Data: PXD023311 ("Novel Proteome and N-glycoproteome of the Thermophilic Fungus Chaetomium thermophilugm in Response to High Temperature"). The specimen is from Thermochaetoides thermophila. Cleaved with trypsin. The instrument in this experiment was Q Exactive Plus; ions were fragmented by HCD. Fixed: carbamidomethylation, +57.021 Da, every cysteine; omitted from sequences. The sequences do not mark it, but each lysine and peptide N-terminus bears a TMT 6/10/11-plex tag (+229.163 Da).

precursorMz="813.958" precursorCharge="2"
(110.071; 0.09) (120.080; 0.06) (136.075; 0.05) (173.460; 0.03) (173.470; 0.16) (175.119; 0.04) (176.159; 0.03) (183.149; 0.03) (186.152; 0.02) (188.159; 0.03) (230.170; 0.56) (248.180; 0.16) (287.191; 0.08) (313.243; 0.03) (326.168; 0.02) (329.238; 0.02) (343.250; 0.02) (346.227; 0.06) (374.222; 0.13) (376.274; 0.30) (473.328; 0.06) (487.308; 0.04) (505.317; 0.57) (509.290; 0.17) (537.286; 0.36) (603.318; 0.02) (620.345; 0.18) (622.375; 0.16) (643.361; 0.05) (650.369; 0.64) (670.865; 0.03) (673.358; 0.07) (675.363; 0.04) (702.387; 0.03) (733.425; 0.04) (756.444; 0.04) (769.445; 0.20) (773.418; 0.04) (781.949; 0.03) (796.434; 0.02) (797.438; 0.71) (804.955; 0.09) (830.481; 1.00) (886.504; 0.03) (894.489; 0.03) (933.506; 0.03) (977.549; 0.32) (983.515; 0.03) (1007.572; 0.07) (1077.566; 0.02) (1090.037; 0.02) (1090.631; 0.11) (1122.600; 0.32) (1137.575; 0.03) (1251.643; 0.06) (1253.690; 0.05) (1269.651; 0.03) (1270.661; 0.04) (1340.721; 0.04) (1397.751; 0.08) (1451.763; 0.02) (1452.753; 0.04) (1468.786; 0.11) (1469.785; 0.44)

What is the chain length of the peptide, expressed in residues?
Length: 10 residues.

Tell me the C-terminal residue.
Lysine (K)

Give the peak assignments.
120.080 is F immonium, 136.075 is Y immonium, 230.170 is cleaved tag, 287.191 is b1, 326.168 is internal PID, 346.227 is a2, 374.222 is b2, 376.274 is y1, 487.308 is y2-H2O, 505.317 is y2, 509.290 is a3, 537.286 is b3, 603.318 is y3-NH3, 620.345 is y3, 622.375 is a4, 650.369 is b4, 670.865 is y9++, 733.425 is y4, 769.445 is a5, 797.438 is b5, 804.955 is p-H2O++, 830.481 is y5, 894.489 is b6, 977.549 is y6, 1007.572 is b7, 1090.631 is y7, 1122.600 is b8, 1251.643 is b9, 1253.690 is y8, 1340.721 is y9

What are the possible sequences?
GSYLFPIDEK
Match confidence: high, 99%
Not ruled out: none in contention

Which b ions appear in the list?
b1, b2, b3, b4, b5, b6, b7, b8 and b9.